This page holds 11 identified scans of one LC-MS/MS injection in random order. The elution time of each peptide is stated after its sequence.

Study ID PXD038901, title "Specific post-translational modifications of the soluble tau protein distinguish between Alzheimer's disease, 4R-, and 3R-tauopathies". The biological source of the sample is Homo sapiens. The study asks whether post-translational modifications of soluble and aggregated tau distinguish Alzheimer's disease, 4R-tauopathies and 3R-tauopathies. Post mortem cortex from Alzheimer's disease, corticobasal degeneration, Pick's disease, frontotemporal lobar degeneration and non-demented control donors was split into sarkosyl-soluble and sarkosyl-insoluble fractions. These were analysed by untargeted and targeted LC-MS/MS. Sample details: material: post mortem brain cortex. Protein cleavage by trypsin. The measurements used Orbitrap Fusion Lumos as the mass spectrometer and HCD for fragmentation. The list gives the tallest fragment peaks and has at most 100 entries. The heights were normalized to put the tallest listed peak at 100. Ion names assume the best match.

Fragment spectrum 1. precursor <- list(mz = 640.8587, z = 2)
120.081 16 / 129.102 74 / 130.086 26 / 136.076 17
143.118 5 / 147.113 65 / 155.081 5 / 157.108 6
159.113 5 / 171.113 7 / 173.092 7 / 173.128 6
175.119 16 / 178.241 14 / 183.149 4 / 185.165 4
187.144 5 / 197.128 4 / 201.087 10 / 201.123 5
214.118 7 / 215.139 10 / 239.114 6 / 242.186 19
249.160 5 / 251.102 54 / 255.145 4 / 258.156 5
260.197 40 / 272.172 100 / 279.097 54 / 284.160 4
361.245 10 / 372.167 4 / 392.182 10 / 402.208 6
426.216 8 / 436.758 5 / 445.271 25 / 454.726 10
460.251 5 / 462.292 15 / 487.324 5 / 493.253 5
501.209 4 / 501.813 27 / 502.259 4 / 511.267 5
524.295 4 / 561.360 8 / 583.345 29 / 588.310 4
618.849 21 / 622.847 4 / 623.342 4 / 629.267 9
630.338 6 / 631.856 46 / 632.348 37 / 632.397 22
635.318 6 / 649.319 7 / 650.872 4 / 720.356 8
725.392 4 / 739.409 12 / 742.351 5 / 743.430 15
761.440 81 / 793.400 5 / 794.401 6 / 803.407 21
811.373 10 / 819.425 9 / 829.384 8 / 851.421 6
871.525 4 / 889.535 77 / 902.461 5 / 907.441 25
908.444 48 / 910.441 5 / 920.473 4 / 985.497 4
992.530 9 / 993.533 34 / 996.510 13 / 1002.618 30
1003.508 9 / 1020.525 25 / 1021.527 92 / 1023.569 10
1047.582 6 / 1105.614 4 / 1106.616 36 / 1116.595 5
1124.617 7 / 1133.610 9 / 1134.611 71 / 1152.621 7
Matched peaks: 147.11 y1 +K; 260.20 y2 +L; 361.25 y3 +T; 462.29 y4 +T; 561.36 y5 +V; 632.40 y6 +A; 761.44 y7 +E; 889.54 y8 +K; 445.27 y8^2; 1002.62 y9 +L; 501.81 y9^2; 583.35 y10^2 +Y; 279.10 b2 +DY; 392.18 b3 +L; 649.32 b5 +KE; 720.36 b6 +A; 819.43 b7 +V; 920.47 b8 +T; 1021.53 b9 +T; 511.27 b9^2; 1134.61 b10 +L; 129.10 y1-18; 130.09 y1-17; 242.19 y2-18; 743.43 y7-18; 871.53 y8-18; 436.76 y8-17^2; 902.46 b8-18; 1003.51 b9-18; 1116.60 b10-18; 251.10 a2; 631.86 parent-18^2; 632.35 parent-17^2; 143.12 int AV-28; 171.11 int AV; 173.09 int EA-28; 173.13 int VT-28; 187.14 int TL-28; 197.13 int TL-18; 201.09 int EA; 201.12 int VT; 215.14 int TL; 136.08 imm Y
Putative IDs:
  DYLKEAVTTLK 0.99
Looks chimeric with: RTPFGAYGGLLK (2+), giving 258.16 b2; 487.32 y5; 630.34 b6; 793.40 b7; 907.44 b9; 1020.53 b10; 1133.61 b11
tR = 33.1 min

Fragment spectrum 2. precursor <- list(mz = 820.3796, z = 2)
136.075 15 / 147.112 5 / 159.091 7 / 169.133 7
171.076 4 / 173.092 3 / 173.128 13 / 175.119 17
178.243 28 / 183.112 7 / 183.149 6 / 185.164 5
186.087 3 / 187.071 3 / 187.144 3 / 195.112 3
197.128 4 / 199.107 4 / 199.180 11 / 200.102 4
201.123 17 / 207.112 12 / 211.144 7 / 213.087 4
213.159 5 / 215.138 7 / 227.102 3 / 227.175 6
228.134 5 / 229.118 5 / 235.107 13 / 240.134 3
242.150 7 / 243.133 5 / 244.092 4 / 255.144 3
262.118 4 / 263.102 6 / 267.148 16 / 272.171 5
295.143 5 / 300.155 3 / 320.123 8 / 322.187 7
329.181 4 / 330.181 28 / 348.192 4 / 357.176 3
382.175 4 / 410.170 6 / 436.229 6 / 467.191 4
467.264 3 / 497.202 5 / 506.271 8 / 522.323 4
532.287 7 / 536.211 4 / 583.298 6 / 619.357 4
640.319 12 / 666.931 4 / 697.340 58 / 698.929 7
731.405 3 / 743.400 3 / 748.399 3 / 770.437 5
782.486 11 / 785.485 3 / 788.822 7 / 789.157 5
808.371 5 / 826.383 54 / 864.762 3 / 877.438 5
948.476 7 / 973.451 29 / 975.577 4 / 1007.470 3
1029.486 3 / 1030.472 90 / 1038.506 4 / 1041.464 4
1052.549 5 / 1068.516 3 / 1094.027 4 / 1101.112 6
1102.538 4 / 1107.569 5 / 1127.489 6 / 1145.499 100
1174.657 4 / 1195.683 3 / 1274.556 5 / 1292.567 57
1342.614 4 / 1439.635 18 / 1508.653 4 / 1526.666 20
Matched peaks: 175.12 y1 +R; 322.19 y2 +F; 436.23 y3 +N; 583.30 y4 +F; 640.32 y5 +G; 697.34 y6 +G; 826.38 y7 +E; 973.45 y8 +F; 1030.47 y9 +G; 1145.50 y10 +D; 1292.57 y11 +F; 1439.64 y12 +F; 1526.67 y13 +S; 201.12 b2 +IS; 348.19 b3 +F; 808.37 y7-18; 1127.49 y10-18; 1274.56 y11-18; 1508.65 y13-18; 183.11 b2-18; 330.18 b3-18; 173.13 a2; 187.07 int EG; 207.11 int SF-28; 235.11 int SF; 244.09 int EGG; 262.12 int FN; 263.10 int FD; 267.15 int FF-28; 295.14 int FF; 320.12 int FDG; 382.18 int SFF; 410.17 int FFD; 467.19 int FFDG; 497.20 int SFFD
Putative IDs:
  ISFFDGFEGGFNFR 0.99
tR = 53.6 min

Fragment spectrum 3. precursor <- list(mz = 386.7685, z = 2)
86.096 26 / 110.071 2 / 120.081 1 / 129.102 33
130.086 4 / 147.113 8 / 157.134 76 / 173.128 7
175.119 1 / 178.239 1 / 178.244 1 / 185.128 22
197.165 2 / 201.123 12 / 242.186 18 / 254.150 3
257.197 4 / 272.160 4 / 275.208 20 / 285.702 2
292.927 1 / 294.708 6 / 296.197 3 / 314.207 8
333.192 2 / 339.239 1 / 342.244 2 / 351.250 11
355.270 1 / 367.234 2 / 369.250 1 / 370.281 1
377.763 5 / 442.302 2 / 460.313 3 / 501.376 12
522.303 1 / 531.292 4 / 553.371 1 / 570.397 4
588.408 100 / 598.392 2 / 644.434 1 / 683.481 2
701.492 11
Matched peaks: 147.11 y1 +K; 275.21 y2 +K; 501.38 y4 +LL; 588.41 y5 +S; 294.71 y5^2; 701.49 y6 +L; 351.25 y6^2; 185.13 b2 +AL; 272.16 b3 +S; 129.10 y1-18; 130.09 y1-17; 257.20 y2-18; 370.28 y3-18; 570.40 y5-18; 285.70 y5-18^2; 683.48 y6-18; 342.24 y6-18^2; 254.15 b3-18; 367.23 b4-18; 157.13 a2; 377.76 parent-18^2; 173.13 int LS-28; 201.12 int LS; 242.19 int LK; 296.20 int LSL-18; 314.21 int LSL; 355.27 int LLK; 442.30 int SLLK; 86.10 imm L/I
Putative IDs:
  ALSLLKK 0.99
tR = 20.3 min

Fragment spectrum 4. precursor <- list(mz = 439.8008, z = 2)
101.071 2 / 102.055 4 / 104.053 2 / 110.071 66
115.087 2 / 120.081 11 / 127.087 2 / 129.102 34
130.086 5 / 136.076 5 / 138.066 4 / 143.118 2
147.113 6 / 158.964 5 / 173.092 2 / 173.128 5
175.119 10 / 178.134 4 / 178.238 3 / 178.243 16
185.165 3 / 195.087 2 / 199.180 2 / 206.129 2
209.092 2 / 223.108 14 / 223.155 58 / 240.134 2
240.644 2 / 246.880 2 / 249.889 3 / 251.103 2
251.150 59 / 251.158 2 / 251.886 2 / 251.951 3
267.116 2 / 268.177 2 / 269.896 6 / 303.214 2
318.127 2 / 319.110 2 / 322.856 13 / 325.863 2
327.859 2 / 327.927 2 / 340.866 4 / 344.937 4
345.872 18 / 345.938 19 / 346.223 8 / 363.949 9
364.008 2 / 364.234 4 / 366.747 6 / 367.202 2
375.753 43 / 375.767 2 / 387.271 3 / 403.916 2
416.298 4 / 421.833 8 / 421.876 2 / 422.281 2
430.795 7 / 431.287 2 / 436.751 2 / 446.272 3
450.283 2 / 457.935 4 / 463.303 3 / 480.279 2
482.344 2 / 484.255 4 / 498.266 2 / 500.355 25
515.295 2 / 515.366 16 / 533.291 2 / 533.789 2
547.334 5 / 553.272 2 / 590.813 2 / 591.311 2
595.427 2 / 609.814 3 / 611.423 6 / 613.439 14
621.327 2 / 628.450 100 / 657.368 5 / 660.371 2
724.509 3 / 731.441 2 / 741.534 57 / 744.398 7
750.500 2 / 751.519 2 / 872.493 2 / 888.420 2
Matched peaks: 147.11 y1 +K; 303.21 y2 +R; 416.30 y3 +L; 515.37 y4 +V; 628.45 y5 +L; 741.53 y6 +L; 251.15 b2 +HL; 364.23 b3 +L; 463.30 b4 +V; 366.75 b6^2 +LR; 129.10 y1-18; 130.09 y1-17; 611.42 y5-17; 724.51 y6-17; 346.22 b3-18; 223.16 a2; 430.80 parent-18^2; 431.29 parent-17^2; 482.34 int LVLR; 110.07 imm H
Putative IDs:
  HLLVLRK 0.99
tR = 18.4 min

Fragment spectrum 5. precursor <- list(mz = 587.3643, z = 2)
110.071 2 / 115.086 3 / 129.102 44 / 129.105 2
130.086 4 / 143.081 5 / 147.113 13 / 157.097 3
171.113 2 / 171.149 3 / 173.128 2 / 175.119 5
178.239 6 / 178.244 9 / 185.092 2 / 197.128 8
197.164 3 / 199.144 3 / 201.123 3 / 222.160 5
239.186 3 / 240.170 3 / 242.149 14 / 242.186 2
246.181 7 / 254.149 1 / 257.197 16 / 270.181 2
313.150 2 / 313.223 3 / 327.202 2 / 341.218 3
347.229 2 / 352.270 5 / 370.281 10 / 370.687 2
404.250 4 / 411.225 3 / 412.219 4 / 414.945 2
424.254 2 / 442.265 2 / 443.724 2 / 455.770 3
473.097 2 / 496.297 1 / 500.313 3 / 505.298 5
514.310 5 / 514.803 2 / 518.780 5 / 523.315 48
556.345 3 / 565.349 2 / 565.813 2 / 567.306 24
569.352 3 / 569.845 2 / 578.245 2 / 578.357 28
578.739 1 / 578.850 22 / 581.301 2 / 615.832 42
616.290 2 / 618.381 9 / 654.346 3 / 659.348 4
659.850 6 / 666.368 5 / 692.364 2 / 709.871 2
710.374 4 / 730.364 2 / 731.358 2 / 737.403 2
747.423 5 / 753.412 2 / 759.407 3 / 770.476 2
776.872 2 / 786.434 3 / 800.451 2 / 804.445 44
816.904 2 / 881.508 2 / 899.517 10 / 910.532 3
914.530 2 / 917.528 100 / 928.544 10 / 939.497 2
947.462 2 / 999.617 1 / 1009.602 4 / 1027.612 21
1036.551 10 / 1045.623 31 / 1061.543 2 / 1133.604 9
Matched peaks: 147.11 y1 +K; 246.18 y2 +V; 347.23 y3 +T; 404.25 y4 +G; 505.30 y5 +T; 618.38 y6 +L; 747.42 y7 +E; 804.45 y8 +G; 917.53 y9 +L; 1045.62 y10 +K; 523.32 y10^2; 257.20 b2 +KK; 370.28 b3 +L; 556.35 b5 +GE; 770.48 b7 +LT; 928.54 b9 +GT; 1027.61 b10 +V; 514.31 b10^2; 129.10 y1-18; 130.09 y1-17; 786.43 y8-18; 899.52 y9-18; 514.80 y10-17^2; 239.19 b2-18; 240.17 b2-17; 352.27 b3-18; 910.53 b9-18; 455.77 b9-18^2; 1009.60 b10-18; 999.62 a10; 578.36 parent-18^2; 578.85 parent-17^2; 171.11 int LG; 173.13 int TV-28; 201.12 int TV; 242.19 int KL
Putative IDs:
  KKLGELTGTVK 0.99
tR = 17.2 min

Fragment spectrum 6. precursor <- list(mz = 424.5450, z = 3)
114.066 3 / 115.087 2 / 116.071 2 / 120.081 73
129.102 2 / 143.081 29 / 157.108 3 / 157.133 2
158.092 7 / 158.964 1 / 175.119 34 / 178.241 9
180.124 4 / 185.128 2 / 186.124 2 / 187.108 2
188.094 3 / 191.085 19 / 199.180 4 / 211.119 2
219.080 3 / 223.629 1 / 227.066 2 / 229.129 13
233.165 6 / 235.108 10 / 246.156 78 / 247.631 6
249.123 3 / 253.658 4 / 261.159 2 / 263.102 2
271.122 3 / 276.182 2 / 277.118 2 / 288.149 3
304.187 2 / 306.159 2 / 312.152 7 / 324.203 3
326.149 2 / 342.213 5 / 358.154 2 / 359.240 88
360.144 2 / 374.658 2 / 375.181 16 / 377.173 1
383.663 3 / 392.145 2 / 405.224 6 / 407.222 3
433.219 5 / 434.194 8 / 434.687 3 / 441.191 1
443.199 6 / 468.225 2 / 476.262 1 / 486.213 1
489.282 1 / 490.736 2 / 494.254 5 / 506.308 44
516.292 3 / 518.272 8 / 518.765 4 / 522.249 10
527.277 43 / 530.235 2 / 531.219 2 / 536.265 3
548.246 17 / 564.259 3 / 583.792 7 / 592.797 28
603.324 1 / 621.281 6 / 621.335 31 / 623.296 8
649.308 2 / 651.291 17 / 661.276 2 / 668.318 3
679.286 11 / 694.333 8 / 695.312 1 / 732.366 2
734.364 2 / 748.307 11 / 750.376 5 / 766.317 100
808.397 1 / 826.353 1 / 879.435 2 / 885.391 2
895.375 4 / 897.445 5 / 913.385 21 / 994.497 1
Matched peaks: 175.12 y1 +R; 246.16 y2 +A; 359.24 y3 +L; 180.12 y3^2; 506.31 y4 +F; 253.66 y4^2; 621.34 y5 +D; 750.38 y6 +E; 897.45 y7 +F; 527.28 y8^2 +R; 592.80 y9^2 +M; 219.08 b2 +SM; 375.18 b3 +R; 188.09 b3^2; 522.25 b4 +F; 651.29 b5 +E; 326.15 b5^2; 766.32 b6 +D; 383.66 b6^2; 913.39 b7 +F; 157.11 y1-18; 158.09 y1-17; 229.13 y2-17; 342.21 y3-17; 489.28 y4-17; 603.32 y5-18; 732.37 y6-18; 879.44 y7-18; 518.27 y8-18^2; 518.77 y8-17^2; 583.79 y9-18^2; 358.15 b3-17; 748.31 b6-18; 374.66 b6-18^2; 895.38 b7-18; 191.09 a2; 494.25 a4; 623.30 a5; 885.39 a7; 157.13 int LA-28; 185.13 int LA; 233.17 int FL-28; 235.11 int DF-28; 249.12 int FE-28; 261.16 int FL; 263.10 int DF; 277.12 int FE; 288.15 int MR; 392.15 int FED; 433.22 int RFE; 548.25 int RFED; 564.26 int MRFE; 120.08 imm F
Putative IDs:
  SMRFEDFLAR 0.99
tR = 37.6 min

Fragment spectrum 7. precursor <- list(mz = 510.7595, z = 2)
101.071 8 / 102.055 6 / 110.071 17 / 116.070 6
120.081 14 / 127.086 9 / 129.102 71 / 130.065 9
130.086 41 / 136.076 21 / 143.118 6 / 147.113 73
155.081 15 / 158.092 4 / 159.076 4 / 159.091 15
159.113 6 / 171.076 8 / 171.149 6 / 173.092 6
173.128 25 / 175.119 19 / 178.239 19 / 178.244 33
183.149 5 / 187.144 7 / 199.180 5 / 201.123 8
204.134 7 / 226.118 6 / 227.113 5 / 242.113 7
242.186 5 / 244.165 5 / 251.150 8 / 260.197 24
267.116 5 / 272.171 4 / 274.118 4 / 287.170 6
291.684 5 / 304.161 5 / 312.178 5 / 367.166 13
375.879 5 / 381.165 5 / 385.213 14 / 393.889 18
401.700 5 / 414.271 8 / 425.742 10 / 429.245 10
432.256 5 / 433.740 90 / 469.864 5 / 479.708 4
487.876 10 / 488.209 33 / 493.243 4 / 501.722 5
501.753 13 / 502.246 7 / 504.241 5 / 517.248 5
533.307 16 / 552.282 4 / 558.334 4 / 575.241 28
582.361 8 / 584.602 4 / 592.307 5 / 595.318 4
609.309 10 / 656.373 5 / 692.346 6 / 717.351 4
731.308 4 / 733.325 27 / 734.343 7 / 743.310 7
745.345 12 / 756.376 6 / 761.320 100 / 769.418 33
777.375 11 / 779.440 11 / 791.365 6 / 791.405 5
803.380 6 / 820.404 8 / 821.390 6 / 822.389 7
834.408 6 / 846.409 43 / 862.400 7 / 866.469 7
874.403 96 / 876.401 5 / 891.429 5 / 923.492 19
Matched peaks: 147.11 y1 +K; 260.20 y2 +L; 533.31 y4 +SW; 777.38 y6 +ED; 488.21 b4; 575.24 b5 +S; 761.32 b6 +W; 381.17 b6^2; 874.40 b7 +L; 129.10 y1-18; 130.09 y1-17; 242.19 y2-18; 429.25 y3-17; 227.11 b2-17; 743.31 b6-18; 733.33 a6; 846.41 a7; 501.75 parent-18^2; 502.25 parent-17^2; 102.06 imm E; 159.09 imm W
Putative IDs:
  SREDSWLK 0.99
tR = 21.3 min

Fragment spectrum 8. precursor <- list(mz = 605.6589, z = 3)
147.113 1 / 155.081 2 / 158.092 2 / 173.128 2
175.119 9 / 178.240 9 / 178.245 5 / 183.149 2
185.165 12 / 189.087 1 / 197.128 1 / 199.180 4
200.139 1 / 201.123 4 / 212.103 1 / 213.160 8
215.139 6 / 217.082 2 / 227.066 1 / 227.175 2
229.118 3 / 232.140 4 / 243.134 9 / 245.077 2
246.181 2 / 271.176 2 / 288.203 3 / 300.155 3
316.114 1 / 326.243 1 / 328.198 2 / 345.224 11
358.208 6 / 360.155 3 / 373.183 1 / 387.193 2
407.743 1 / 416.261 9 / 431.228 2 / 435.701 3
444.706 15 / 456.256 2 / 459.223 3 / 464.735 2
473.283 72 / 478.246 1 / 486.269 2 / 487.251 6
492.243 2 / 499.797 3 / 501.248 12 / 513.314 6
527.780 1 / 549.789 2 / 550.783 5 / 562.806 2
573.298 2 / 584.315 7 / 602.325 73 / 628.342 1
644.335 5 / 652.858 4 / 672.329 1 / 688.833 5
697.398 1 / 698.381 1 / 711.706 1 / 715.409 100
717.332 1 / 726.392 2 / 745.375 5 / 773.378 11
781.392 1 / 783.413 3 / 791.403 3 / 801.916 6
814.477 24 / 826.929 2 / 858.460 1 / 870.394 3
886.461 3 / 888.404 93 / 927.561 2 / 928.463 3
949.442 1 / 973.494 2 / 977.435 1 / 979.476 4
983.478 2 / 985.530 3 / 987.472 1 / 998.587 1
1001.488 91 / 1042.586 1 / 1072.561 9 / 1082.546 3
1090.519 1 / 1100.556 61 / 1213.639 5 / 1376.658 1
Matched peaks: 175.12 y1 +R; 288.20 y2 +L; 345.22 y3 +G; 416.26 y4 +A; 473.28 y5 +G; 602.33 y6 +E; 715.41 y7 +L; 358.21 y7^2; 814.48 y8 +V; 407.74 y8^2; 927.56 y9 +L; 1042.59 y10 +D; 217.08 b2 +DT; 373.18 b3 +R; 486.27 b4 +L; 573.30 b5 +S; 644.34 b6 +A; 773.38 b7 +E; 387.19 b7^2; 888.40 b8 +D; 444.71 b8^2; 1001.49 b9 +L; 501.25 b9^2; 1100.56 b10 +V; 550.78 b10^2; 1213.64 b11 +L; 158.09 y1-17; 271.18 y2-17; 328.20 y3-17; 456.26 y5-17; 584.32 y6-18; 697.40 y7-18; 698.38 y7-17; 870.39 b8-18; 435.70 b8-18^2; 983.48 b9-18; 492.24 b9-18^2; 1082.55 b10-18; 189.09 a2; 973.49 a9; 1072.56 a10; 173.13 int LS-28; 185.17 int LV-28; 201.12 int LS; 213.16 int LV; 215.14 int LE-28; 227.07 int ED-18; 229.12 int DL; 243.13 int LE; 245.08 int ED; 300.16 int LEG; 316.11 int AED; 326.24 int LVL
Putative IDs:
  DTRLSAEDLVLEGAGLR 0.99
tR = 45.2 min

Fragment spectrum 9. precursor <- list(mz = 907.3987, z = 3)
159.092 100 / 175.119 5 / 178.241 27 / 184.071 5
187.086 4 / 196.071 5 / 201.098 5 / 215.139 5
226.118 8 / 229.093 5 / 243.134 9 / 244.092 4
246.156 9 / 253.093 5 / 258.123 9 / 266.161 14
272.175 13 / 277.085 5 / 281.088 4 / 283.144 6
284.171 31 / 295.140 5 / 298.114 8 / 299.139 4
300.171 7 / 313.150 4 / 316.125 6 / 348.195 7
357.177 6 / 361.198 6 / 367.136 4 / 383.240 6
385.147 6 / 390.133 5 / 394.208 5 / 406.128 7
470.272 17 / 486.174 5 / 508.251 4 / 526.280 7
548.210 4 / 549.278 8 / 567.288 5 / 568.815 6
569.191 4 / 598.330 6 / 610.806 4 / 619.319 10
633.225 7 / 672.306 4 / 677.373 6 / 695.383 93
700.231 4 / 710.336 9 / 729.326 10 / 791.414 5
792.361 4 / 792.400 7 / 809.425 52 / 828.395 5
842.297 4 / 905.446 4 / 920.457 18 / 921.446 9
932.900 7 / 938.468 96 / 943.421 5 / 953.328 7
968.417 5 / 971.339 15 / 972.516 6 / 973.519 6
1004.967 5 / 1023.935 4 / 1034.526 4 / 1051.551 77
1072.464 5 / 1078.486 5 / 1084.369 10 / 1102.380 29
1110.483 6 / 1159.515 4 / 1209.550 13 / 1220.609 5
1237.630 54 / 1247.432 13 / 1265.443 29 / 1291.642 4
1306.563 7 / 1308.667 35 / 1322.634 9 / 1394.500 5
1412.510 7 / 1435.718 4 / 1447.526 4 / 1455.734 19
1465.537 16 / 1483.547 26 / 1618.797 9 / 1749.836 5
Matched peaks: 284.17 y2 +HK; 383.24 y3 +V; 470.27 y4 +S; 598.33 y5 +Q; 695.38 y6 +P; 348.20 y6^2; 809.43 y7 +N; 938.47 y8 +E; 1051.55 y9 +L; 526.28 y9^2; 1237.63 y10 +W; 619.32 y10^2; 1308.67 y11 +A; 1455.73 y12 +F; 1618.80 y13 +Y; 1749.84 y14 +M; 1159.52 y18^2; 229.09 b4; 316.13 b5 +S; 842.30 b9; 971.34 b10 +E; 1102.38 b11 +M; 1265.44 b12 +Y; 1412.51 b13 +F; 1483.55 b14 +A; 266.16 y2-18; 677.37 y6-18; 791.41 y7-18; 792.40 y7-17; 920.46 y8-18; 921.45 y8-17; 1034.53 y9-17; 1220.61 y10-17; 610.81 y10-17^2; 1291.64 y11-17; 298.11 b5-18; 385.15 b6-18; 548.21 b7-18; 953.33 b10-18; 1084.37 b11-18; 1247.43 b12-18; 1394.50 b13-18; 1465.54 b14-18; 201.10 a4; 215.14 int LE-28; 226.12 int PQ; 243.13 int LE; 244.09 int EN; 258.12 int AW; 272.18 int WL-28; 277.09 int M(ox)E; 295.14 int PQS-18; 300.17 int WL; 313.15 int PQS; 357.18 int LEN; 390.13 int EEM; 406.13 int M(ox)EE; 549.28 int PQSVH; 569.19 int YM(ox)EE; 159.09 imm W
Putative IDs:
  GGGGSSYM(ox)EEMYFAWLENPQSVHK 0.99
tR = 46.7 min

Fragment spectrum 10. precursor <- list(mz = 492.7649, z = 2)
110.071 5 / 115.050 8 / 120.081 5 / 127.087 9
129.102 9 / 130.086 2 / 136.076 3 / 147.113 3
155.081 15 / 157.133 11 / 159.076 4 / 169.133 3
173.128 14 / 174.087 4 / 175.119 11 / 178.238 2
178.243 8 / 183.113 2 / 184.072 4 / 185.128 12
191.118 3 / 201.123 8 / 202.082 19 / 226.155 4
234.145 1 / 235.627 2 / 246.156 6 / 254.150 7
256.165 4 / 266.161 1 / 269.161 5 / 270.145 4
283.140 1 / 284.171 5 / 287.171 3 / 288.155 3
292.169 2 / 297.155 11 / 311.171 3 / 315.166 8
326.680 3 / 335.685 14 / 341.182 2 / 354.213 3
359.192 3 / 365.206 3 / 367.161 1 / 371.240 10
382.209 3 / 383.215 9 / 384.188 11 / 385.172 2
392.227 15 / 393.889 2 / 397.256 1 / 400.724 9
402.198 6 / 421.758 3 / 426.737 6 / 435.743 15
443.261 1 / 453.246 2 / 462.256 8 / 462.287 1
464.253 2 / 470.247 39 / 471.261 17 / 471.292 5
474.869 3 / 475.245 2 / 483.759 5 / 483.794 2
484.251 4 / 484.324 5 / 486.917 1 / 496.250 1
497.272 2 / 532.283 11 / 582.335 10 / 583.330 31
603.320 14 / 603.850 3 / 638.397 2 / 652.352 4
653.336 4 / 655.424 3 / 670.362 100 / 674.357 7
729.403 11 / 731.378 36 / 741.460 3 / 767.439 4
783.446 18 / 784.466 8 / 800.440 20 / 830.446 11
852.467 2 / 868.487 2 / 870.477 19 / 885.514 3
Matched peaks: 175.12 y1 +R; 246.16 y2 +A; 670.36 y6; 335.69 y6^2; 783.45 y7 +L; 392.23 y7^2; 870.48 y8 +S; 435.74 y8^2; 202.08 b2 +NS; 315.17 b3 +L; 653.34 y6-17; 852.47 y8-18; 426.74 y8-18^2; 184.07 b2-18; 297.16 b3-18; 174.09 a2; 287.17 a3; 483.76 parent-18^2; 484.25 parent-17^2; 496.25 int PQAQA
Putative IDs:
  NSLPQAQAR 0.95
tR = 23.3 min

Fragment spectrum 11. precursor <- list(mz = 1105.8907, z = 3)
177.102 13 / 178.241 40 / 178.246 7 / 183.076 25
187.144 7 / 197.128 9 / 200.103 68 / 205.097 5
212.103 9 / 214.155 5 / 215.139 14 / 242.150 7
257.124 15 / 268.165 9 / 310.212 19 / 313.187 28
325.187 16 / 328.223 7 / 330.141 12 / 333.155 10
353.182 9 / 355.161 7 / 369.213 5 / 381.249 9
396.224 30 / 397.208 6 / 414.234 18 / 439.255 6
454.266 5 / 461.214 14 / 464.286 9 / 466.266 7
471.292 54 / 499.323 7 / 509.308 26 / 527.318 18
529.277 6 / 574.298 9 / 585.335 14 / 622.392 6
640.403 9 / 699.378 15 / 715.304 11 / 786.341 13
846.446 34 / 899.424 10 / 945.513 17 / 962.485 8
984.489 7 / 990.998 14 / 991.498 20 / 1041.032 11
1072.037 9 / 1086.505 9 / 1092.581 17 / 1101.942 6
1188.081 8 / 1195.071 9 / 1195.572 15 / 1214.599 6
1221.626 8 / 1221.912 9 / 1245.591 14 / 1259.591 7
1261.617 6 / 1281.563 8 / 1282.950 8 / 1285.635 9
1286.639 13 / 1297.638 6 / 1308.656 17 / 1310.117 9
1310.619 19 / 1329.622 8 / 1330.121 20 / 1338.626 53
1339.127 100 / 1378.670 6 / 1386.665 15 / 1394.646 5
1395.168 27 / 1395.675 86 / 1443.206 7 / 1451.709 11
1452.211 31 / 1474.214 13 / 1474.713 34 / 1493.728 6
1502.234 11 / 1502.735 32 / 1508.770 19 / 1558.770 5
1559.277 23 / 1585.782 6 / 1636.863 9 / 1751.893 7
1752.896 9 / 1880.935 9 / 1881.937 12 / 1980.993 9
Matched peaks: 471.29 y4; 585.34 y5 +N; 699.38 y6 +N; 846.45 y7 +F; 945.51 y8 +V; 1092.58 y9 +F; 1221.63 y10 +E; 1308.66 y11 +S; 1508.77 y13 +LS; 1636.86 y14 +K; 1751.89 y15 +D; 1880.94 y16 +E; 1072.04 y18^2 +YV; 1195.07 y20^2 +MD; 1259.59 y21^2 +E; 1310.12 y22^2 +T; 1338.63 y23^2 +G; 1395.17 y24^2 +L; 1451.71 y25^2 +L; 1502.23 y26^2 +T; 1558.77 y27^2 +L; 200.10 b2 +AQ; 313.19 b3 +L; 414.23 b4 +T; 527.32 b5 +L; 640.40 b6 +L; 454.27 y4-17; 1378.67 y12-17; 1329.62 y23-18^2; 1330.12 y23-17^2; 1386.67 y24-17^2; 1443.21 y25-17^2; 1493.73 y26-17^2; 183.08 b2-17; 396.22 b4-18; 397.21 b4-17; 509.31 b5-18; 622.39 b6-18; 499.32 a5; 187.14 int LT-28; 197.13 int LT-18; 212.10 int NP; 214.16 int QL-28; 215.14 int LT; 242.15 int QL; 310.21 int LTL-18; 325.19 int PNI; 328.22 int LTL; 1195.57 y20^2 M+1; 1310.62 y22^2 M+1; 1339.13 y23^2 M+1; 1395.68 y24^2 M+1; 1452.21 y25^2 M+1; 1502.74 y26^2 M+1; 1752.90 y15 M+1; 1881.94 y16 M+1
Putative IDs:
  AQLTLLGTEMDYVEDKLSSEFVFNNPNIK 0.99
tR = 55.8 min